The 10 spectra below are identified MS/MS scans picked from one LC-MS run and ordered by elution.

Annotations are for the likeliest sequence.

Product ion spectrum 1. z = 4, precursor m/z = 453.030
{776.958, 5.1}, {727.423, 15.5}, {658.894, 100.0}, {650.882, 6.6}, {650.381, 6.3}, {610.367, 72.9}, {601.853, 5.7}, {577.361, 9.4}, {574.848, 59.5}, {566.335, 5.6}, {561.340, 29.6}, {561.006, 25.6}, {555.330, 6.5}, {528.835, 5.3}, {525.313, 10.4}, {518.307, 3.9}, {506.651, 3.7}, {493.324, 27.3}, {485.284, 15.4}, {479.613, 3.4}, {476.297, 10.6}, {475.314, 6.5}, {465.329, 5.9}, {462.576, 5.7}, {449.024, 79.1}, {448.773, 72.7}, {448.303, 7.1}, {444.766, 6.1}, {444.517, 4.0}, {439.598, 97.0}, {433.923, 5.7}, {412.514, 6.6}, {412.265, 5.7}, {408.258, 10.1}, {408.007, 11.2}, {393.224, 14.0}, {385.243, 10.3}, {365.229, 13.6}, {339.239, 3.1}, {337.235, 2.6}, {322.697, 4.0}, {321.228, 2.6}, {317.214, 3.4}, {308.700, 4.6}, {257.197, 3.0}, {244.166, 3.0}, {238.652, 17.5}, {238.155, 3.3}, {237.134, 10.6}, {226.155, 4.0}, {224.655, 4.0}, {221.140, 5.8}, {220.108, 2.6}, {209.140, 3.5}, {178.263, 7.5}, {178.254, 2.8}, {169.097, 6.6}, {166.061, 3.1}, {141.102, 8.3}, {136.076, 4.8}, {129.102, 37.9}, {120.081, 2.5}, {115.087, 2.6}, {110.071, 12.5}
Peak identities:
- 525.313: y8^2
- 574.848: y9^2
- 610.367: y10^2
- 658.894: y11^2
- 439.598: y11^3
- 727.423: y12^2
- 485.284: y12^3
- 776.958: y13^2
- 518.307: y13^3
- 561.006: y14^3
- 257.197: b2
- 129.102: b2^2
- 493.324: b4
- 566.335: y9-NH3^2
- 601.853: y10-NH3^2
- 650.381: y11-NH3^2
- 339.239: b3-NH3
- 475.314: b4-H2O
- 476.297: b4-NH3
- 238.652: b4-NH3^2
- 322.697: b6-NH3^2
- 465.329: a4
- 448.773: precursor-NH3^4
- 141.102: internal PA-CO
- 169.097: internal PA
- 209.140: internal VH-CO
- 237.134: internal VH
- 365.229: internal KVH
- 110.071: imm. H
- 136.076: imm. Y
- 449.024: precursor-NH3^4 isotope
- 561.340: y14^3 isotope
- 650.882: y11-NH3^2 isotope
Best match: KKVHPAVVIRQRKSY
Assignment confidence: almost certain, 99%
Formula: C82H141N27O19
Calculated mass: 1808.0897 Da
Bond coverage: 7 of 14
Species: Homo sapiens
Order not fixed by the main ion series: V8-Y15

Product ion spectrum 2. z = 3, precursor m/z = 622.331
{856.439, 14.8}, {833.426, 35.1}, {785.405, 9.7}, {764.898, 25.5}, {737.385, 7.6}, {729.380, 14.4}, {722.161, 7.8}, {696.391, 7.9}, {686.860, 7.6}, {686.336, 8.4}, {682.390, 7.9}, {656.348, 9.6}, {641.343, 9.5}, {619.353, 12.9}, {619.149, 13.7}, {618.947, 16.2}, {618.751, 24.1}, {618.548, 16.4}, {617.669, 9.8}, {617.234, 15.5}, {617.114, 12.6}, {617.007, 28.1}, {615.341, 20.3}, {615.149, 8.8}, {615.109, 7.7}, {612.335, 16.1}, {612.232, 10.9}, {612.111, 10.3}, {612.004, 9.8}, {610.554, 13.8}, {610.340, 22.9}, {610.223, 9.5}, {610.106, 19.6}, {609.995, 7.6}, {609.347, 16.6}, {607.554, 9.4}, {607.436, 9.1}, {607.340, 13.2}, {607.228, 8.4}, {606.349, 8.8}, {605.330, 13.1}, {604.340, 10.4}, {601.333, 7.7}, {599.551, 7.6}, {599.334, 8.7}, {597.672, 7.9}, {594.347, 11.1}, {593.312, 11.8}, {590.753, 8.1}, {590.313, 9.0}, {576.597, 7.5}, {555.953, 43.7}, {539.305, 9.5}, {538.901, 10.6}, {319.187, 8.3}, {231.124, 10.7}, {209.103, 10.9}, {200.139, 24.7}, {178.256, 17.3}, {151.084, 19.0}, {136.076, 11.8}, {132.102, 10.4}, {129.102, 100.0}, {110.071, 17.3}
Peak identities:
- 686.336: y6
- 785.405: y7
- 856.439: y8
- 729.380: y14^2
- 764.898: y15^2
- 833.426: y16^2
- 555.953: y16^3
- 200.139: b2
- 319.187: b3-H2O
- 696.391: b14-NH3^2
- 110.071: imm. H
- 136.076: imm. Y
Best match: AKHAVSEGTKAVTKYTSS
Assignment confidence: highly likely, 90%
Formula: C80H133N23O28
Calculated mass: 1863.9690 Da
Bond coverage: 6 of 17
Order not fixed by the main ion series: A1-K2, V5-K10, T13-S18

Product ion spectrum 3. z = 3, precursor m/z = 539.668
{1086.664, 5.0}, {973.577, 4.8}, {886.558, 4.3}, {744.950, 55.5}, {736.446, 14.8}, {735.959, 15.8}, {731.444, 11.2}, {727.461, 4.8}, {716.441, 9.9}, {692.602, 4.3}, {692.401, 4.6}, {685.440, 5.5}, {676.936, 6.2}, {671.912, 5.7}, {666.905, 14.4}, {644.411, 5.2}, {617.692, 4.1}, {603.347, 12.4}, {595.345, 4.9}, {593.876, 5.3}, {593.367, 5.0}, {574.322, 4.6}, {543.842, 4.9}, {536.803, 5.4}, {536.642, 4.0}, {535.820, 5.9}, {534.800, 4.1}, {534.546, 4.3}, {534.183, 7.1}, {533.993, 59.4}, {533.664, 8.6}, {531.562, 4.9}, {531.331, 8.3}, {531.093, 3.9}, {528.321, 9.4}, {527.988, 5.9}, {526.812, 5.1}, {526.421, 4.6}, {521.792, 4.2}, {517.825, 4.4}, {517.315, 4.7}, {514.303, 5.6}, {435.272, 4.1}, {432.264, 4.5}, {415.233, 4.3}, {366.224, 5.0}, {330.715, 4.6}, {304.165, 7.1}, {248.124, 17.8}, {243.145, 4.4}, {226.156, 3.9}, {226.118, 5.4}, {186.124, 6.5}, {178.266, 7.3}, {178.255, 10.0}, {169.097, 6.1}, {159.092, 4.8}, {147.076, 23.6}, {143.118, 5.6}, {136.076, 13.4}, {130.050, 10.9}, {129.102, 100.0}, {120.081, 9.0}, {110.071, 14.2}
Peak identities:
- 147.076: y1
- 248.124: y2
- 603.347: y5
- 731.444: y6
- 366.224: y6^2
- 973.577: y8
- 1086.664: y9
- 543.842: y9^2
- 593.367: y10^2
- 666.905: y11^2
- 716.441: y12^2
- 744.950: y13^2
- 186.124: b2
- 432.264: b4
- 531.331: b5
- 644.411: b6
- 886.558: b8
- 685.440: b12^2
- 735.959: b13^2
- 130.050: y1-NH3
- 736.446: y13-NH3^2
- 169.097: b2-NH3
- 415.233: b4-NH3
- 514.303: b5-NH3
- 435.272: b8-NH3^2
- 533.664: precursor-H2O^3
- 533.993: precursor-NH3^3
- 243.145: internal NK
- 304.165: internal GVF
- 120.081: imm. F
Best match: KGVFVLNKKNKLTQ
Assignment confidence: almost certain, 99%
Formula: C74H129N21O19
Calculated mass: 1615.9774 Da
Bond coverage: 10 of 13
Order not fixed by the main ion series: N7-K8, N10-L12

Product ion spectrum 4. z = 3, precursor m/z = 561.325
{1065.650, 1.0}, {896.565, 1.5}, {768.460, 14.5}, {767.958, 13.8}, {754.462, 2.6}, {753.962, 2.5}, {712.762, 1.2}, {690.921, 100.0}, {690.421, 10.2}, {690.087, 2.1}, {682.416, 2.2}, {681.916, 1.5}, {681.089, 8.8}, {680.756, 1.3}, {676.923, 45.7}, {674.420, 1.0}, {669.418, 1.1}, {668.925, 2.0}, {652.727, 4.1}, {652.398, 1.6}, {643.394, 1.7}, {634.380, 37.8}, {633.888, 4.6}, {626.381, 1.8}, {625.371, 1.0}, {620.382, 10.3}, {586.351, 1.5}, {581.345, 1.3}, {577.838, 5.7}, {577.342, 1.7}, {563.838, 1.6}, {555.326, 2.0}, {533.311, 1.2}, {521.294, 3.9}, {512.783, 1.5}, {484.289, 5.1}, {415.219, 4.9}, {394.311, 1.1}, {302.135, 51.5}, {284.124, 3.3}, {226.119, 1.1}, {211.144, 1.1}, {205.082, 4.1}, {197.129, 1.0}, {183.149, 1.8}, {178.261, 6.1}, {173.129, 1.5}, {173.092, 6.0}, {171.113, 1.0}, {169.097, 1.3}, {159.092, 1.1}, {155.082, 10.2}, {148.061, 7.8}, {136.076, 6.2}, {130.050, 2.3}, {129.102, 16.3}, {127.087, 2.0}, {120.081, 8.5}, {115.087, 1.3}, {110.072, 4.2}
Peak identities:
- 148.061: y1
- 205.082: y2
- 302.135: y3
- 415.219: y4
- 896.565: y8
- 521.294: b9^2
- 577.838: b10^2
- 634.380: b11^2
- 690.921: b12^2
- 767.958: b14^2
- 130.050: y1-H2O
- 284.124: y3-H2O
- 512.783: b9-NH3^2
- 625.371: b11-H2O^2
- 681.916: b12-H2O^2
- 555.326: precursor-H2O^3
- 127.087: internal PG-CO
- 155.082: internal PG
- 171.113: internal AV
- 173.092: internal TA
- 183.149: internal LP-CO
- 211.144: internal LP
- 682.416: b12-H2O^2 isotope
- 768.460: b14^2 isotope
Best match: SREIQTAVRLLLPGE
Assignment confidence: almost certain, 99%
Formula: C73H128N22O23
Calculated mass: 1680.9523 Da
Bond coverage: 7 of 14
Order not fixed by the main ion series: S1-A7, V8-R9

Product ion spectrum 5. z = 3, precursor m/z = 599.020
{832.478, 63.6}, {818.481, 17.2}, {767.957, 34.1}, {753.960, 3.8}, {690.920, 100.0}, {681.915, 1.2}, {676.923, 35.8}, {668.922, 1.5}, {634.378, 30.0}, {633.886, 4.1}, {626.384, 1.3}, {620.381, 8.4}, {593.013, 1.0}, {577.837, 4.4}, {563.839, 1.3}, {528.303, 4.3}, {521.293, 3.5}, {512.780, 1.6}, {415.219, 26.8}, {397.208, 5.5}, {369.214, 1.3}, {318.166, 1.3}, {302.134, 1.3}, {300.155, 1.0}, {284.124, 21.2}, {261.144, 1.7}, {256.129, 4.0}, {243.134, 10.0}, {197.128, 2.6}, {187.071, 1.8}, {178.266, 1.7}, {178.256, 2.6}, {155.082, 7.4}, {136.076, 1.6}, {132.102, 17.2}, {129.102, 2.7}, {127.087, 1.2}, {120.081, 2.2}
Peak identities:
- 132.102: y1
- 261.144: y2
- 318.166: y3
- 415.219: y4
- 528.303: y5
- 521.293: b9^2
- 577.837: b10^2
- 634.378: b11^2
- 690.920: b12^2
- 767.957: b14^2
- 832.478: b15^2
- 243.134: y2-H2O
- 300.155: y3-H2O
- 397.208: y4-H2O
- 512.780: b9-NH3^2
- 681.915: b12-H2O^2
- 593.013: precursor-H2O^3
- 127.087: internal PG-CO
- 155.082: internal PG
- 187.071: internal GE
- 284.124: internal PGE
Best match: SREIQTAVRLLLPGEL
Assignment confidence: highly likely, 90%
Formula: C79H139N23O24
Calculated mass: 1794.0363 Da
Bond coverage: 7 of 15
Order not fixed by the main ion series: S1-R9

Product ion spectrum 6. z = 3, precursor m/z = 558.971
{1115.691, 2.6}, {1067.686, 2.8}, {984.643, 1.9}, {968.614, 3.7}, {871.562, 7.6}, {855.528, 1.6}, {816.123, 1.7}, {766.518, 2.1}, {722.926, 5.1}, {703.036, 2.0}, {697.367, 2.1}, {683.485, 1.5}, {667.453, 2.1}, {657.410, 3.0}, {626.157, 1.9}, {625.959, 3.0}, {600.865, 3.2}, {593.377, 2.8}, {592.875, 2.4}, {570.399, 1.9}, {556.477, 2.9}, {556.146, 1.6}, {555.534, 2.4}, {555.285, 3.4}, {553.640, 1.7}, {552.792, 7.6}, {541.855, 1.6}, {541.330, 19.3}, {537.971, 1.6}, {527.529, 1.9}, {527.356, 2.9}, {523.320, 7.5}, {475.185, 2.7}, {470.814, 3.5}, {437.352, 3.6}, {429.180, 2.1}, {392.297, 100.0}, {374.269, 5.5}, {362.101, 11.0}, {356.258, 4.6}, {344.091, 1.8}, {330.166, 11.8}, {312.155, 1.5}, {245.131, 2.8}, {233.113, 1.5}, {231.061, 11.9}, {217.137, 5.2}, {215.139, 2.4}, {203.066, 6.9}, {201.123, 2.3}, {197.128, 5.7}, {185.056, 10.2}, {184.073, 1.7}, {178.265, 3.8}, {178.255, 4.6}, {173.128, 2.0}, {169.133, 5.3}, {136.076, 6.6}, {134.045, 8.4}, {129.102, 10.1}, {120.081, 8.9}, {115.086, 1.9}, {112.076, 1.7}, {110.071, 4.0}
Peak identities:
- 134.045: y1
- 233.113: y2
- 330.166: y3
- 600.865: y11^2
- 657.410: y12^2
- 722.926: y13^2
- 231.061: b2
- 362.101: b3
- 475.185: b4
- 312.155: y3-H2O
- 344.091: b3-H2O
- 203.066: a2
Best match: DDMISTLKKISIPVD
Assignment confidence: highly likely, 90%
Formula: C73H127N17O25S
Calculated mass: 1673.8910 Da
Bond coverage: 6 of 14
Species: Homo sapiens
Order not fixed by the main ion series: S5-I12

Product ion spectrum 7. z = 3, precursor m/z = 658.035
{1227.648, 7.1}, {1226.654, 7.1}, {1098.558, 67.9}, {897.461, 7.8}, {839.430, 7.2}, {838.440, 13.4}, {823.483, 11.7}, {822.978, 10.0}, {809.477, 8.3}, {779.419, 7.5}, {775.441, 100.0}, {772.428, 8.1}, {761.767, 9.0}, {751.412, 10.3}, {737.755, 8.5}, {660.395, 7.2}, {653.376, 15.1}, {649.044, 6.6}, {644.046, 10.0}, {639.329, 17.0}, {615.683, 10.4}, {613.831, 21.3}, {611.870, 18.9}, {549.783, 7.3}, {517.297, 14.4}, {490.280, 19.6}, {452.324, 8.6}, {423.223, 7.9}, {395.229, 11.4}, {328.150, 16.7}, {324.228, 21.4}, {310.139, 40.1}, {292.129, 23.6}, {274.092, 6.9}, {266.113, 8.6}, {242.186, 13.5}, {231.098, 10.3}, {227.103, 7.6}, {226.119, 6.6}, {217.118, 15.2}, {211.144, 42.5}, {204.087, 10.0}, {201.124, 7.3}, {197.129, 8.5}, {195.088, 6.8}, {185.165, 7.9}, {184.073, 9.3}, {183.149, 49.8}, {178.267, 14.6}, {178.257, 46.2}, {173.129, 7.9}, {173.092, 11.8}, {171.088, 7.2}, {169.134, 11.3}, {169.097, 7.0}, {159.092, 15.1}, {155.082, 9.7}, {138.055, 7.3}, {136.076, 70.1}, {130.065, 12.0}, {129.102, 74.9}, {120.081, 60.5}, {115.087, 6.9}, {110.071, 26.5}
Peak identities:
- 231.098: y2
- 328.150: y3
- 751.412: y7
- 838.440: y8
- 1098.558: y10
- 549.783: y10^2
- 1226.654: y11
- 613.831: y11^2
- 775.441: y14^2
- 310.139: b3
- 423.223: b4
- 822.978: b15^2
- 292.129: b3-H2O
- 395.229: a4
- 324.228: internal LPL
- 452.324: internal PLIK
- 136.076: imm. Y
- 823.483: b15^2 isotope
- 1227.648: y11 isotope
Best match: (pyro)-QTPLPLIKPYSGPRLPPD
Assignment confidence: highly likely, 90%
Formula: C93H146N22O25
Calculated mass: 1971.0829 Da
Bond coverage: 8 of 17
Species: Homo sapiens
Order not fixed by the main ion series: Q1-P3, P5-I7, P9-Y10, G12-L15, P17-D18

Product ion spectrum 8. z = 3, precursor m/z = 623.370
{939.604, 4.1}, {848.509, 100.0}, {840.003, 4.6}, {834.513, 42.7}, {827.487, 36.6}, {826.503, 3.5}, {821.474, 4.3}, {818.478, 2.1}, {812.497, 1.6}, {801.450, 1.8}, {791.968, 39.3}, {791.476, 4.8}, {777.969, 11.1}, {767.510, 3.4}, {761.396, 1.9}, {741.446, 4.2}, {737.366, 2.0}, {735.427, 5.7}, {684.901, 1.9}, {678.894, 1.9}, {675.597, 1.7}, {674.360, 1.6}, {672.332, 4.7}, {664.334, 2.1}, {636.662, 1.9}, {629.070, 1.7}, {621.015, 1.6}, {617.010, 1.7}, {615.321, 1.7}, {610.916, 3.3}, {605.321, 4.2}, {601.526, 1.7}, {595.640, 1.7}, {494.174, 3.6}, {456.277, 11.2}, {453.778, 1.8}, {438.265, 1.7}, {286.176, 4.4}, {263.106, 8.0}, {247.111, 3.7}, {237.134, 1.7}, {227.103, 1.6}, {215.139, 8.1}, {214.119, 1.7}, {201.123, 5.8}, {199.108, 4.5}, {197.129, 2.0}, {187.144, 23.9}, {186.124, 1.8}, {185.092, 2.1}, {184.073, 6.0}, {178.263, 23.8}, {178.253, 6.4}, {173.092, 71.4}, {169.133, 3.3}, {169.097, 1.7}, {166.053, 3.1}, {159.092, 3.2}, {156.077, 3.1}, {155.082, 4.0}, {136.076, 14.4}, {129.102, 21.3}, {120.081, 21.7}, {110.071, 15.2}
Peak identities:
- 173.092: y2
- 286.176: y3
- 767.510: y7
- 939.604: y9
- 827.487: y15^2
- 215.139: b2
- 801.450: b7
- 735.427: b13^2
- 791.968: b14^2
- 848.509: b15^2
- 155.082: y2-H2O
- 818.478: y15-H2O^2
- 197.129: b2-H2O
- 840.003: b15-NH3^2
- 187.144: a2
Best match: TITSREIQTAVRLLLPG
Assignment confidence: almost certain, 98%
Formula: C82H146N24O25
Calculated mass: 1867.0891 Da
Bond coverage: 7 of 16
Order not fixed by the main ion series: T1-I2, T3-I7, T9-A10, V11-L13, P16-G17

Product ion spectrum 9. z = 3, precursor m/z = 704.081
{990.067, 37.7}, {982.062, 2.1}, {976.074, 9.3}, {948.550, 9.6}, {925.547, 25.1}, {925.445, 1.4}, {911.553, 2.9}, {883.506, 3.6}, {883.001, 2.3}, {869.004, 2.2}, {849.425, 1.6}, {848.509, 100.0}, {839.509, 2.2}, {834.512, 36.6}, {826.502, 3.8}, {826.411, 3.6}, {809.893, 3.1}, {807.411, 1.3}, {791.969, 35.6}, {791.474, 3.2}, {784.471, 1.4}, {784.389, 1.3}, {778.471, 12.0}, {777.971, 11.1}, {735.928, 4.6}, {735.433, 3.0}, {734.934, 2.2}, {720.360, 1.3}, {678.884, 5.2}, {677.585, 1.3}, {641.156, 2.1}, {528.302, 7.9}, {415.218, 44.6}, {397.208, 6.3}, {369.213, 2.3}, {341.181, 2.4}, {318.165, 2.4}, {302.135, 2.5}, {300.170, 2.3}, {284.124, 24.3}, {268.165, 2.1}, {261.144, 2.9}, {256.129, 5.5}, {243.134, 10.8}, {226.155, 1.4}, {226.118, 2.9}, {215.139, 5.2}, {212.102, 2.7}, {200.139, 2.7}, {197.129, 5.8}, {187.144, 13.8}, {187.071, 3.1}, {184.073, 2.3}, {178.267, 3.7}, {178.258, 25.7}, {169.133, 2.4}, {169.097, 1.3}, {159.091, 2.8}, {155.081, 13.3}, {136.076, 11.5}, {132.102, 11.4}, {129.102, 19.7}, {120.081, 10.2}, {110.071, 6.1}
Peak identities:
- 132.102: y1
- 261.144: y2
- 318.165: y3
- 415.218: y4
- 528.302: y5
- 948.550: y17^2
- 215.139: b2
- 678.884: b12^2
- 791.969: b14^2
- 848.509: b15^2
- 925.547: b17^2
- 990.067: b18^2
- 243.134: y2-H2O
- 397.208: y4-H2O
- 197.129: b2-H2O
- 839.509: b15-H2O^2
- 187.144: a2
- 155.081: internal PG
- 187.071: internal GE
- 268.165: internal LPG
- 284.124: internal PGE
Best match: TITSREIQTAVRLLLPGEL
Assignment confidence: highly likely, 90%
Formula: C93H164N26O29
Calculated mass: 2109.2158 Da
Bond coverage: 7 of 18
Order not fixed by the main ion series: T1-I2, T3-R12

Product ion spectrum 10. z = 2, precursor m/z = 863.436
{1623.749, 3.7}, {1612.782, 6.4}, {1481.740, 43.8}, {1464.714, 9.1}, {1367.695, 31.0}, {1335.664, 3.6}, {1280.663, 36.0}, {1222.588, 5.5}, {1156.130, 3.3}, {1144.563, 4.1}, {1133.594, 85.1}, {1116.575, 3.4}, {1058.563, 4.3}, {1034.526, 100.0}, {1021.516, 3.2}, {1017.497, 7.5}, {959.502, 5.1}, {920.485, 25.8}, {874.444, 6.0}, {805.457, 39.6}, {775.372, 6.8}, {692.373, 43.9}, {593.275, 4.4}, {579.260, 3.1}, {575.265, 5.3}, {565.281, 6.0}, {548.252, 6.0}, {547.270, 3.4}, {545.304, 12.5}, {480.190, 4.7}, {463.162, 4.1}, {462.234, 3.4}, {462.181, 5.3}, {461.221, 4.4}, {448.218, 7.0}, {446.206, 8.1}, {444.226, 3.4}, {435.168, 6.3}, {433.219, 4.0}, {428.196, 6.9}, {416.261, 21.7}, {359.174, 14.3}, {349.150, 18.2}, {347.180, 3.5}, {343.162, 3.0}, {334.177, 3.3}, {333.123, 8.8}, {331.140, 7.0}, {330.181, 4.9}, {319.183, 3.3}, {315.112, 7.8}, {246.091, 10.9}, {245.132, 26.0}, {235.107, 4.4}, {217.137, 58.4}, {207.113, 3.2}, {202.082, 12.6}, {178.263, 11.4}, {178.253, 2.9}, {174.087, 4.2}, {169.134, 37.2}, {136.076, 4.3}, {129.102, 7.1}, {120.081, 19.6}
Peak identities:
- 416.261: y4
- 545.304: y5
- 692.373: y6
- 805.457: y7
- 920.485: y8
- 1034.526: y9
- 1133.594: y10
- 1280.663: y11
- 1367.695: y12
- 1481.740: y13
- 1612.782: y14
- 245.132: b2
- 359.174: b3
- 446.206: b4
- 593.275: b5
- 1017.497: y9-NH3
- 1116.575: y10-NH3
- 1464.714: y13-NH3
- 428.196: b4-H2O
- 575.265: b5-H2O
- 217.137: a2
- 565.281: a5
- 174.087: internal NS-CO
- 202.082: internal NS
- 207.113: internal SF-CO
- 235.107: internal SF
- 246.091: internal MN
- 315.112: internal MNS-H2O
- 331.140: internal NSF-H2O
- 333.123: internal MNS
- 334.177: internal SFV
- 343.162: internal NDI
- 349.150: internal NSF
- 433.219: internal FER
- 448.218: internal NSFV
- 480.190: internal MNSF
- 120.081: imm. F
Best match: IMNSFVNDIFERIAG
Assignment confidence: almost certain, 99%
Formula: C77H120N20O23S
Calculated mass: 1724.8556 Da
Bond coverage: 11 of 14
Order not fixed by the main ion series: R12-G15

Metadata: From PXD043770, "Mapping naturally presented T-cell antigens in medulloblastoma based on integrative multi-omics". Sampled organism(s): Homo sapiens. Conditions of this sample: material: brain tumor tissue; clinical group: medulloblastoma; extract: HLA class II immunoprecipitation (Tü39 and L243). These peptides were analyzed without prior protease digestion. The mass spectrometer used was Orbitrap Fusion Lumos, with HCD as the fragmentation method.